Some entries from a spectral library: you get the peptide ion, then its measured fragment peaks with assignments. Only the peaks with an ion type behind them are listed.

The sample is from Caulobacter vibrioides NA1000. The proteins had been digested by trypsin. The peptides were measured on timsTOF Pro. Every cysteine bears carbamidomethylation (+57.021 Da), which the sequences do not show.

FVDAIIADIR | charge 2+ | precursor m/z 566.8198
215.102 2 internal-VD
219.148 9 a2+
247.142 5 b2+
286.139 4 internal-VDA
288.202 30 y2+
300.153 6 internal-DAI
362.170 30 b3+
386.199 2 y3-NH3+
403.229 6 y3+
405.214 3 a4+
433.208 18 b4+
457.240 1 y4-NH3+
474.264 21 y4+
518.296 3 a5+
546.292 7 b5+
587.350 60 y5+
700.434 36 y6+
771.470 28 y7+
868.481 3 y8-H2O+
886.498 100 y8+
Chance of being right: 0.99